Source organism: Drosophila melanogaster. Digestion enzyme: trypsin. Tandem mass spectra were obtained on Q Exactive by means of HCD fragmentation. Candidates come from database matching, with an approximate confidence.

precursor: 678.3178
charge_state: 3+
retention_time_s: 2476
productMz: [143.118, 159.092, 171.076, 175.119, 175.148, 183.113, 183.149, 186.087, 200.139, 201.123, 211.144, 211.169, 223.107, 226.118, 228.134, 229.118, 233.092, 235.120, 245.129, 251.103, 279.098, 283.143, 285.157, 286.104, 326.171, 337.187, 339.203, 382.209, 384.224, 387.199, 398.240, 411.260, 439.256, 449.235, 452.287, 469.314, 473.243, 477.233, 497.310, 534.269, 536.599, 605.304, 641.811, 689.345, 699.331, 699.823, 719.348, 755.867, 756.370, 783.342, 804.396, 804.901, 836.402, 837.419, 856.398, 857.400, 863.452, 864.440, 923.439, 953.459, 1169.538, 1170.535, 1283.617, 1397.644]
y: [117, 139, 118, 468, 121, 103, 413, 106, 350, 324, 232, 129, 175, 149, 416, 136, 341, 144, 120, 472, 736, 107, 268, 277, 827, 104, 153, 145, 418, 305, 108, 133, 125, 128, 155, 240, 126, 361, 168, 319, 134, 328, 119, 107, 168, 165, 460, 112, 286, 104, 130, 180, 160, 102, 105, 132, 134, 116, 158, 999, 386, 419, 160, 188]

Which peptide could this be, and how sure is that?
YDFPLDISEPHNAFPDR [99%]

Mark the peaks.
{"y1": 175.119, "a2": 251.103, "b2": 279.098, "int(PLD)": 326.171, "y3": 387.199, "int(PLDI)": 439.256, "int(DFPL)": 473.243, "y8++": 477.233, "y4": 534.269, "y14+++": 536.599, "y5": 605.304, "y11++": 641.811, "y12++": 699.331, "y6": 719.348, "y13++": 755.867, "y14++": 804.396, "y14++ iso1": 804.901, "y7": 856.398, "y8": 953.459, "y10": 1169.538, "y10 iso1": 1170.535, "y12": 1397.644}